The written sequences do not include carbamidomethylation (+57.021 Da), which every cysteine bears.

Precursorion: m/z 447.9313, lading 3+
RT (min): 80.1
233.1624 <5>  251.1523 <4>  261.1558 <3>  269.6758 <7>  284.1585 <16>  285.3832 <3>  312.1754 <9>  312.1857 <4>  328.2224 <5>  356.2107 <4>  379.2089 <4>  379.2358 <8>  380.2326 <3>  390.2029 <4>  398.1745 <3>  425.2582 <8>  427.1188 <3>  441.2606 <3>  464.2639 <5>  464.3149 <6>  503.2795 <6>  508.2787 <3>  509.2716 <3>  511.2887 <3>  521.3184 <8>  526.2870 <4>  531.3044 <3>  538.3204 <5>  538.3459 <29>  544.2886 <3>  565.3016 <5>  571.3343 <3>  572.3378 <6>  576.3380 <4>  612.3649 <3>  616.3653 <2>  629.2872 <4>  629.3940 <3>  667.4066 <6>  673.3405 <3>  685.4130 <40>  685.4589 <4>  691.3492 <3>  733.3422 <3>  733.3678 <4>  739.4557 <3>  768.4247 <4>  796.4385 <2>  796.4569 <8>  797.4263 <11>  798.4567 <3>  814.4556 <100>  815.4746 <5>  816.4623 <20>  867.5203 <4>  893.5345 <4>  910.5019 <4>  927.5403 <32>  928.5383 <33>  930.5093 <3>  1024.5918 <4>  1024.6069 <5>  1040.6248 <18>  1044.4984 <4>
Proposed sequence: LSTLIEFLLHR - 99%
Modifications: none
Monoisotopic mass: 1340.7816 Da
Error: -7.1 ppm
Cleavages seen: 8 of 10
Residues whose order the peaks leave open: L1-S2, H10-R11
Labelled peaks: y6 (814.46), y5 (685.41), y7 M+1 (928.54), y7 (927.54), y4 (538.35), y8 (1040.62), b3-H2O (284.16), y6-NH3 (797.43), y2 (312.18), y3 (425.26), y4-NH3 (521.32), y4++ (269.68), int TLI (328.22), y7-NH3 (910.50), int IEF (390.20), y9++ (571.33), y6-H2O (796.44)

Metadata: Species sampled: Homo sapiens. The sample: material: esophagogastric junction tissue. The proteins were cleaved with trypsin. Mass spectrometer: autoflex.